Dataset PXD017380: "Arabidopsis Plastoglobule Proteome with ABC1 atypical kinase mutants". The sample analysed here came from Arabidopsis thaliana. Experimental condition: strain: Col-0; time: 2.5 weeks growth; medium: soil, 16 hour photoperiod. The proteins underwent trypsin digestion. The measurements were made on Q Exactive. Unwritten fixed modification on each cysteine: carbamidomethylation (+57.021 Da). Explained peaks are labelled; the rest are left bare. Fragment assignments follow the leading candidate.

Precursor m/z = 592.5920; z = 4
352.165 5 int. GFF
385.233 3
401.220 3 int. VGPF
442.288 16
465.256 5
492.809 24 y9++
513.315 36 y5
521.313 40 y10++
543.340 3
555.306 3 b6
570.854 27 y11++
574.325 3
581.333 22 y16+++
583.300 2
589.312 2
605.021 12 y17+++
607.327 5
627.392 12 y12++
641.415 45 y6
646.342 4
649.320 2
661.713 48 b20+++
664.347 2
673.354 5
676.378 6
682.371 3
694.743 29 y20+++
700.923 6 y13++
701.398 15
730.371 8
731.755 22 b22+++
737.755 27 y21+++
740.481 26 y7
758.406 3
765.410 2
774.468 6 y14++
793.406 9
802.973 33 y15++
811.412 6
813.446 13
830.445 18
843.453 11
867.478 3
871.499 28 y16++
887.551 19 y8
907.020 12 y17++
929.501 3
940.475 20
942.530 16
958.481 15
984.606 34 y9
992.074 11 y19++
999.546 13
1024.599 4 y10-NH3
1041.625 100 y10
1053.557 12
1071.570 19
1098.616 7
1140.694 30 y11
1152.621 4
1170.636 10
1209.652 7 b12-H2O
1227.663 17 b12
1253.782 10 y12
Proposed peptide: GVEVGLAHGFFLVGPFVKAGPLR
Chance of being right: 0.99
Modified residues: none
Molecular formula: C114H175N29O26
Precursor mass error: +5.3 ppm
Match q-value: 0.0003
Protein match: Photosystem I reaction center subunit XI, chloroplastic (PSAL, Q9SUI4)
Position in protein: 104-126